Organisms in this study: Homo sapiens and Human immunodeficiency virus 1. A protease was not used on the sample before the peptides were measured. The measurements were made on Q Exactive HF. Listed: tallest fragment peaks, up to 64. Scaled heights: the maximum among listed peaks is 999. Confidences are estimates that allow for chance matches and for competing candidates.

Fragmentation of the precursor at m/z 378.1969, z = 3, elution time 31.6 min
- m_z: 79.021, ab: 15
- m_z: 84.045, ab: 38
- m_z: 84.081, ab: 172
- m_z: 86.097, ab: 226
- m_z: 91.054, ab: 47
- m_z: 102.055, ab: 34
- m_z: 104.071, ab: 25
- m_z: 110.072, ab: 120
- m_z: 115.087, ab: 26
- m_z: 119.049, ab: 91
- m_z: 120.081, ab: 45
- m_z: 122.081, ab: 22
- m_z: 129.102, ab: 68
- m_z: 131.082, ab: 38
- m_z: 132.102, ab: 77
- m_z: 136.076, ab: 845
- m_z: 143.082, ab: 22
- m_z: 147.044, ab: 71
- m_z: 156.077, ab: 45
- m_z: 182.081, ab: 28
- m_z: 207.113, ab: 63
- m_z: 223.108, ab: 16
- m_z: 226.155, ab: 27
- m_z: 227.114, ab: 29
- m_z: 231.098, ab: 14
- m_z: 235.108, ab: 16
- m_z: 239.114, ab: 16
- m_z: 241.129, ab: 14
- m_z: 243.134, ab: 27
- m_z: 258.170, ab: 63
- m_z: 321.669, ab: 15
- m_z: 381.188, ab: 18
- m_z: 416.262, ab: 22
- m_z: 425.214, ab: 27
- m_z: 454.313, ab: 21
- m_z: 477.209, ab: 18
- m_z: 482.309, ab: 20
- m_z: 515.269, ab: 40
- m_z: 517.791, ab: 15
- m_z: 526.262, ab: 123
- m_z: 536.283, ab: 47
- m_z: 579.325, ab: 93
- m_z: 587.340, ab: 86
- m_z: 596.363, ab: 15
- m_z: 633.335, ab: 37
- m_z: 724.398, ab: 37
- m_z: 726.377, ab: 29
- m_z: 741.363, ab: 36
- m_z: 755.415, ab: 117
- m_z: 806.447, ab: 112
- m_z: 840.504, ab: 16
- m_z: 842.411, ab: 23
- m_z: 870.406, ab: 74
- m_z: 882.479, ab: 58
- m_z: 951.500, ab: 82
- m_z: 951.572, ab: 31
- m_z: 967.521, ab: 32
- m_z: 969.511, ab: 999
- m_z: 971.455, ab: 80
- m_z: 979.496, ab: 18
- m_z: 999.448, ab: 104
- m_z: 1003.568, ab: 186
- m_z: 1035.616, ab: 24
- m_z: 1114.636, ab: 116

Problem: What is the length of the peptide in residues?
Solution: 9 residues.

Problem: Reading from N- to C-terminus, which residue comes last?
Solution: Y (tyrosine).

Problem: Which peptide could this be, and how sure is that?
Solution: YSRSLTRSY (0.99)

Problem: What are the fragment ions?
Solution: 86.10 imm. L/I | 136.08 imm. Y | 182.08 y1 | 223.11 a2 | 425.21 y3 | 477.21 b4-NH3 | 526.26 y4 | 726.38 y6 | 882.48 y7 | 951.50 b8 | 969.51 y8

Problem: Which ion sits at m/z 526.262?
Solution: The peak at m/z 526.262 is the ion y4, which here means the last 4 residues (TRSY), charge 1+.

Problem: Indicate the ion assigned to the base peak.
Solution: That's y8 at m/z 969.511, in other words the last 8 residues (SRSLTRSY), charge 1+.

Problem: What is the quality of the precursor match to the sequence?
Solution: theoretical_mz=378.1964; error=+1.4 ppm.